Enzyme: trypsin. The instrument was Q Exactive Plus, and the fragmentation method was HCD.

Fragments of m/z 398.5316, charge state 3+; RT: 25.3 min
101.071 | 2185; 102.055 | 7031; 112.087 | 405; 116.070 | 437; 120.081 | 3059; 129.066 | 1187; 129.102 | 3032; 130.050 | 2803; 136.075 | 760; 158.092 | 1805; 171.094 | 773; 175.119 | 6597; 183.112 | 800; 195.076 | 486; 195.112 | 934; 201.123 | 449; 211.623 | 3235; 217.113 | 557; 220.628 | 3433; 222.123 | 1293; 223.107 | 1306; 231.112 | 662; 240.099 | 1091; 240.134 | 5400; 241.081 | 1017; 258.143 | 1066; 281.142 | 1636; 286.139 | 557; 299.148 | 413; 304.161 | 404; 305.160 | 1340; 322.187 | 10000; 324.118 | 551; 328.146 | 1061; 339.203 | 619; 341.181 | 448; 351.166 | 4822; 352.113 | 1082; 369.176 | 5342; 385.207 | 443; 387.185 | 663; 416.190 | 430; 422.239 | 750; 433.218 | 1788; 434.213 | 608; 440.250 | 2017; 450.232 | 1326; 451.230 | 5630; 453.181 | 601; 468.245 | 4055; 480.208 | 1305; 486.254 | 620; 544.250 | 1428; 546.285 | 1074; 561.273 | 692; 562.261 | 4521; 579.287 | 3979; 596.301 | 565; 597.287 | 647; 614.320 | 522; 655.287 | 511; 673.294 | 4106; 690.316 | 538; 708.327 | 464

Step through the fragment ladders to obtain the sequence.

For precursor m/z 398.5316 and charge 3+: neutral mass 1192.573 Da.

y ions in order from the C-terminus, measured from water plus a proton (19.018):
y1 175.119: +156.101 = R
y2 322.187: +147.068 = F
y3 451.230: +129.043 = E
y4 579.287: +128.057 = Q
y5 708.327: +129.040 = E
Taking the last y ion from MH+ leaves 485.25 = residues not identified by this step

From a start of one proton (1.007), the b ions read from the N-terminal end:
b2 258.143: +257.136 = a gap that could be A + W, or E + K, or R + T
b3 387.185: +129.042 = E
b4 486.254: +99.069 = V

Combined: {257.136}EVEQEFR. These steps give only the mass of each gap.

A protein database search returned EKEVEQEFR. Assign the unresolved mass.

EK accounts for the 257.136 gap (calc. 257.138).
The whole peptide comes to 1192.572 Da, against 1192.573 measured.

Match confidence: almost certain
Peak assignments:
| m/z | ion |
|---|---|
| 101.071 | immonium Q |
| 102.055 | a1 |
| 112.087 | immonium R-NH3 |
| 120.081 | immonium F |
| 158.092 | y1-NH3 |
| 175.119 | y1 |
| 217.113 | y3-H2O^2 |
| 240.134 | b2-H2O |
| 258.143 | b2 |
| 281.142 | y4-H2O^2 |
| 299.148 | b5-H2O^2 |
| 305.160 | y2-NH3 |
| 322.187 | y2 |
| 369.176 | b3-H2O |
| 387.185 | b3 |
| 433.218 | y3-H2O |
| 451.230 | y3 |
| 468.245 | b4-H2O |
| 486.254 | b4 |
| 561.273 | y4-H2O |
| 562.261 | y4-NH3 |
| 579.287 | y4 |
| 597.287 | b5-H2O |
| 690.316 | y5-H2O |
| 708.327 | y5 |